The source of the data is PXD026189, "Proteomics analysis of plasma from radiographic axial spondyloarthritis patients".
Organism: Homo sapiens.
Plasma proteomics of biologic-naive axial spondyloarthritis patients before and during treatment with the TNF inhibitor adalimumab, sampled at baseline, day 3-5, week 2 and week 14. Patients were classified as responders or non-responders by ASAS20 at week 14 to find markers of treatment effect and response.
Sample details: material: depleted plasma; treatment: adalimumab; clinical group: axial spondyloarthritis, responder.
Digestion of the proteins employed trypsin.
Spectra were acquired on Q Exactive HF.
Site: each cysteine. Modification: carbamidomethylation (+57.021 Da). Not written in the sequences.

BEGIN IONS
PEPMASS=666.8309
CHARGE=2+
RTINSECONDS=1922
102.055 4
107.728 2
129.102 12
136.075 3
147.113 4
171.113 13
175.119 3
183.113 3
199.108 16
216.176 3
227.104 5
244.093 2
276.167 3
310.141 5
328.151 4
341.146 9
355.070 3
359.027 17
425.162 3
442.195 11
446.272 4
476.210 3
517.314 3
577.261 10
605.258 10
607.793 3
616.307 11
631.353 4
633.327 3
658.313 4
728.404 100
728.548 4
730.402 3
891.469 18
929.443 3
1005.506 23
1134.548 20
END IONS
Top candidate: TPENYPNAGLTR
Confidence: secure
Other possibilities: none close
Precursor mass error: +0.2 ppm
Bonds covered: 10 of 11
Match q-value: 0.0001
Source protein: Apolipoprotein(a) (LPA, P08519)
Position in protein: 1089-1100
Assignments:
102.055,Imm-E
136.075,Imm-Y
171.113,a2
175.119,y1
199.108,b2
227.104,internal PE
244.093,internal EN
276.167,y2
310.141,b3-H2O
328.151,b3
341.146,internal PEN
425.162,b4-NH3
442.195,b4
446.272,y4
517.314,y5
577.261,a5
605.258,b5
607.793,y11-NH3++
616.307,y11++
631.353,y6
658.313,parent-NH3++
728.404,y7
891.469,y8
1005.506,y9
1134.548,y10